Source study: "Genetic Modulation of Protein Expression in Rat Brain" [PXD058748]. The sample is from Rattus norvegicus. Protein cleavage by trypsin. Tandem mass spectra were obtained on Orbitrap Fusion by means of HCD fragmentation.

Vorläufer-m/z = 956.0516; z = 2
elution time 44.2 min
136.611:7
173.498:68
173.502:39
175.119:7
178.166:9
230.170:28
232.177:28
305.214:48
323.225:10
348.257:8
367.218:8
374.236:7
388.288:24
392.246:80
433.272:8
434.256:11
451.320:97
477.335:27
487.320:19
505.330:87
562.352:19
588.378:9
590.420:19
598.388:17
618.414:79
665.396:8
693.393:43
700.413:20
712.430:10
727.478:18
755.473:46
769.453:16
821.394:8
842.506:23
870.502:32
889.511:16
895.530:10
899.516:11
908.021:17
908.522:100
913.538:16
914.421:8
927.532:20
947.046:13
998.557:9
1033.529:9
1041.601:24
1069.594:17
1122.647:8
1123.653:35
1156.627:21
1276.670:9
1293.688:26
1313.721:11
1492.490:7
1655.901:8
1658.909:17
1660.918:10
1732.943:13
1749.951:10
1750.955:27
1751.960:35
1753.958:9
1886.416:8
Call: (tmtpro)-SIIHSAQTGNFK(tmtpro), probability 99%
Calculated mass: 1910.0871 Da; Precursor mass error: +0.8 ppm; Intensity explained: 51%; Backbone bonds with an ion: 11 of 11; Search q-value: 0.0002; Organism: Rattus norvegicus; Order not fixed by the main ion series: none
Matched peaks: 451.320 is y1; 505.330 is b2; 392.246 is b1; 618.414 is b3; 305.214 is cleaved tag; 755.473 is b4; 870.502 is y5; 477.335 is a2; 1293.688 is y9; 1041.601 is b7; 842.506 is b5; 1156.627 is y8; 590.420 is a3; 487.320 is b2-H2O; 727.478 is a4; 1069.594 is y7; 598.388 is y2; 913.538 is b6; 769.453 is y4; 947.046 is prec-H2O++; 1313.721 is b10; 895.530 is b6-H2O; 712.430 is y3; 998.557 is y6; 1276.670 is y9-NH3